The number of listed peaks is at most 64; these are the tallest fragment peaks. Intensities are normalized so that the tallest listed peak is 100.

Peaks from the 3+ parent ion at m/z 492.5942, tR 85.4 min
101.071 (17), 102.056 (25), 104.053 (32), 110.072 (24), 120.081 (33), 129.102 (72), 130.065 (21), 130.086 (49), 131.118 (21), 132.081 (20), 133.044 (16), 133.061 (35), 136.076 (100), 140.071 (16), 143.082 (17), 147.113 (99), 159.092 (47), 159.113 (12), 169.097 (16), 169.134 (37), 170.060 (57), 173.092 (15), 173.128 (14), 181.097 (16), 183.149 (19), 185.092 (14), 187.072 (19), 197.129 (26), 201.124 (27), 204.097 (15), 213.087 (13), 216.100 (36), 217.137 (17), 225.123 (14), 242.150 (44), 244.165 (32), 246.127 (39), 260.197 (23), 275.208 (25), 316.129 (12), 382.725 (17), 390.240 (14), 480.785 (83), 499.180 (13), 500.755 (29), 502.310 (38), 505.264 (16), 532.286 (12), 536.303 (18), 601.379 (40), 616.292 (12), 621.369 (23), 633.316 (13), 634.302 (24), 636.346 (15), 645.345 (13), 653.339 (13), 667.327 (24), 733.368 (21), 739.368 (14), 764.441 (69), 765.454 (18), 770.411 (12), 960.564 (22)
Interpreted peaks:
immonium Q: 101.071
immonium E: 102.056
y1-H2O: 129.102
y1-NH3: 130.086
immonium Y: 136.076
y1: 147.113
immonium W: 159.092
y2-NH3: 201.124
b2: 316.129
y6²⁺: 382.725
y8²⁺: 480.785
y4: 502.310
y9-H2O²⁺: 536.303
y5: 601.379
y11-H2O²⁺: 636.346
y11²⁺: 645.345
y6: 764.441
y8: 960.564
Rank 1: WEAEPVYVQRAK
Match confidence: near certain, 99%
Modifications: none
Error: +2.6 ppm
Cleavages seen: 7 of 11
Organism: Homo sapiens
Measured neutral mass: 1474.761 Da

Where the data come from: Source species: Homo sapiens. Sample details: material: colorectal tissue, microdissected cells (FFPE); clinical group: normal mucosa. The sample was digested using trypsin. The method of fragmentation was HCD.